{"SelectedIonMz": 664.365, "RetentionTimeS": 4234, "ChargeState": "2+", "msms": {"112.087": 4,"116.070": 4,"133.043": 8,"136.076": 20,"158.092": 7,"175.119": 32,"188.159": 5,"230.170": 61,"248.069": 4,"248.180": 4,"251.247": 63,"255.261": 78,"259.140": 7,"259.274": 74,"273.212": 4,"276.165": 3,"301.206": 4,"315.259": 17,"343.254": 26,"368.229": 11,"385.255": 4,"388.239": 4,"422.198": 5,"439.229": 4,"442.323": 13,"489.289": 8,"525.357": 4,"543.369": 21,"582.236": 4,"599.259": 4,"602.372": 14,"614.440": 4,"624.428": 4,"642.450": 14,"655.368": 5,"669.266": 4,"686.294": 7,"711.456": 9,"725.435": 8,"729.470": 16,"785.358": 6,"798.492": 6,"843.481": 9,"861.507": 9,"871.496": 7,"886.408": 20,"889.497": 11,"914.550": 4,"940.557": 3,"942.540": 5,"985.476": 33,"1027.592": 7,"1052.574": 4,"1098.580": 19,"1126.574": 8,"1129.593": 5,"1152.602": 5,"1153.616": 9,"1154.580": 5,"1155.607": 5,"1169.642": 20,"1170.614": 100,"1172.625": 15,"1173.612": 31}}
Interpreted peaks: 112.087 imm(R-NH3); 133.043 imm(C(cam)); 136.076 imm(Y); 158.092 y1-NH3; 175.119 y1; 230.170 whole tag; 259.140 y2-NH3; 276.165 y2; 315.259 a1; 343.254 b1; 422.198 y3-NH3; 439.229 y3; 442.323 b2; 525.357 b3-H2O; 543.369 b3; 582.236 y4-NH3; 599.259 y4; 624.428 b4-H2O; 655.368 p-H2O++; 669.266 y5-NH3; 686.294 y5; 711.456 b5-H2O; 729.470 b5; 785.358 y6; 861.507 a6; 871.496 b6-H2O; 886.408 y7; 889.497 b6; 985.476 y8; 1052.574 b7; 1153.616 b8
Match: [TMT6plex]-LVTVSC[Carbamidomethyl]YTR
Reliability: near certain
Modified residues: a TMT 6/10/11-plex tag on the N-terminus and carbamidomethylation on C6 | Molecular formula: C55[13C]4H99N14[15N]O17S | Explained intensity: 41% | Taxon: Mus musculus | Termini: one end was not made by the enzyme

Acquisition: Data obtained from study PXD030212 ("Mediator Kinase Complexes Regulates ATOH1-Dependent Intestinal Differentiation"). The analysed material came from Mus musculus. Sample details: material: small intestinal organoids. The peptides result from digestion with trypsin. These spectra were measured on Orbitrap Exploris 480.